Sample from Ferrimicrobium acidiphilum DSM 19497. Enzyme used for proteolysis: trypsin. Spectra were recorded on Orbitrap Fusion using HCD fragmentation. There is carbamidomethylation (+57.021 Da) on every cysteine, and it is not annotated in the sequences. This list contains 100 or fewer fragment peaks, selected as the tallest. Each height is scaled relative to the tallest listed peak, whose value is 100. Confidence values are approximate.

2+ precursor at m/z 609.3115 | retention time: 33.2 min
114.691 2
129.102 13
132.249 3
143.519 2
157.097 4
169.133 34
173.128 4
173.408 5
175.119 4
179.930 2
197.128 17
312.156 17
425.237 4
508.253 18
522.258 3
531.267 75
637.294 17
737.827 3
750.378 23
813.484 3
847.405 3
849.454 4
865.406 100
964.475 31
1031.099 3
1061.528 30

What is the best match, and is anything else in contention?
GVPVDLEGFQ[Deamidated]R
Reliability: 95%
Other candidates: none in contention

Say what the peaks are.
  129.102 a2
  157.097 b2
  169.133 int VP-28
  175.119 y1
  197.128 int VP
  312.156 int PVD
  425.237 int PVDL
  508.253 y4
  522.258 y9-18^2
  531.267 y9^2
  637.294 y5
  750.378 y6
  865.406 y7
  964.475 y8
  1061.528 y9

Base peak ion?
The ion at m/z 865.406 is y7, corresponding to the last 7 residues (DLEGFQR), charge 1+.

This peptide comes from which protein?
Alanine--tRNA ligase (alaS, A0A0D8FXD1), residues 404 to 414.

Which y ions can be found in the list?
y1, y4, y5, y6, y7, y8 and y9.